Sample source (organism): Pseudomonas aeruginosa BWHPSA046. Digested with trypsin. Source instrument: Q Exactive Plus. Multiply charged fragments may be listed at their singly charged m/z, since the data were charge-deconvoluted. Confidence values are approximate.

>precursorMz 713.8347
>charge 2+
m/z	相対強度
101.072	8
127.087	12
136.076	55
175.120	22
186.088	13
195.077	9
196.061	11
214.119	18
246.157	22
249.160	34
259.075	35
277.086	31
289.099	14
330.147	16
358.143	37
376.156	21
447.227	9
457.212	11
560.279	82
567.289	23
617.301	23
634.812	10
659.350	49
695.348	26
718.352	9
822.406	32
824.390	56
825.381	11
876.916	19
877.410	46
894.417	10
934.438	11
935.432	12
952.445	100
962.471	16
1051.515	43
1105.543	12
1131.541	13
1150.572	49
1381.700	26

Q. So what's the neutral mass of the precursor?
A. The expression (m/z − 1.00728) × 2 evaluates to 1425.655 Da.

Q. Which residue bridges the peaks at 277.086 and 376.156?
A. The gap amounts to 99.070; the matching residue is valine (V) at residue mass 99.068.

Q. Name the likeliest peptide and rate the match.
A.
#1 EM[Oxidation]VVQEQSSFAR	99%

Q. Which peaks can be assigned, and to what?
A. {"immonium Q": 101.072, "y1": 175.120, "y2": 246.157, "b2-H2O": 259.075, "b2": 277.086, "b3-H2O": 358.143, "b3": 376.156, "b4-H2O": 457.212, "y5": 567.289, "y6": 695.348, "y7": 824.390, "y8-H2O": 934.438, "y8-NH3": 935.432, "y8": 952.445, "y9": 1051.515, "y10": 1150.572}

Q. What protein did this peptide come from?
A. FCD domain-containing protein (ydfH_1, A0A072ZJC2), residues 125 to 136 (shared; other genes: 3).